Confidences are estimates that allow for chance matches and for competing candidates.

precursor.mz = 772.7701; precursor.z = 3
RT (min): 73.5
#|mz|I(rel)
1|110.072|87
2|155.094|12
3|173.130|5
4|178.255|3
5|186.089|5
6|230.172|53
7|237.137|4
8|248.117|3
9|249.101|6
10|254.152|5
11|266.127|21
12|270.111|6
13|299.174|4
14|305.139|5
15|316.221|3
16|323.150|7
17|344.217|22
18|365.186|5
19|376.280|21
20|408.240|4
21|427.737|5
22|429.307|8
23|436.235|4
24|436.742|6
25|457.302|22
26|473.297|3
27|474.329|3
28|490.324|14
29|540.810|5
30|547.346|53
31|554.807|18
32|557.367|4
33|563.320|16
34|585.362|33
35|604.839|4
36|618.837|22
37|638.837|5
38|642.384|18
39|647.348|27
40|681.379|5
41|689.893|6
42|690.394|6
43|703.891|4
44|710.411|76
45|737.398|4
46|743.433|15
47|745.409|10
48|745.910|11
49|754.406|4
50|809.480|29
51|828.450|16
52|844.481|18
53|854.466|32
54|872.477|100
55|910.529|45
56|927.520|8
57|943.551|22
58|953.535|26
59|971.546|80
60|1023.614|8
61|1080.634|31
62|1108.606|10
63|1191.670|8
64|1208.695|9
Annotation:
872.477 → b6
110.072 → imm. H
971.546 → b7
710.411 → y4
547.346 → y3
230.172 → tag ion
910.529 → y6
585.362 → b3
854.466 → b6-H2O
1080.634 → y8
809.480 → y5
647.348 → b10^2
953.535 → b7-H2O
618.837 → b9^2
457.302 → b2
344.217 → b1
943.551 → a7
376.280 → y1
266.127 → int HQ
642.384 → b4
554.807 → b8^2
844.481 → a6
490.324 → y2
745.910 → b12-H2O^2 isotope
1108.606 → b8
745.409 → b12-H2O^2
1208.695 → y9
1023.614 → y7
1191.670 → y9-NH3
429.307 → a2
323.150 → int HQG
186.089 → int QG
638.837 → b10-NH3^2
299.174 → int LQG
557.367 → a3
703.891 → b11^2
237.137 → int VH
436.235 → int HQGI
316.221 → a1
473.297 → y2-NH3
Peptide candidates:
1. [+229.1629]-NLQGETVHQGITVYGNK[+229.1629] - confident
Molecular formula: C96[13C]8H168N26[15N]2O31; Precursor error: +10.6 ppm; Explained intensity: 86%; Protein match: Glucose-6-phosphate isomerase (pgi, B8G1G1); Precursor neutral mass: 2315.288 Da

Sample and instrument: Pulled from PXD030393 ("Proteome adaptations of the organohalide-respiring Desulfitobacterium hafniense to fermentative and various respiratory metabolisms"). Material from Desulfitobacterium hafniense DCB-2 was analysed. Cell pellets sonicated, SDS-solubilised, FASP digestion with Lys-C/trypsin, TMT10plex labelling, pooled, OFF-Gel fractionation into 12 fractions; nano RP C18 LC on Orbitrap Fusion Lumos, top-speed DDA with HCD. Sample details: strain: DCB-2; material: cells; extract: OFF-Gel peptide fraction; fraction: 09. Digest: trypsin. MS2 spectra: HCD, acquired on Orbitrap Fusion Lumos.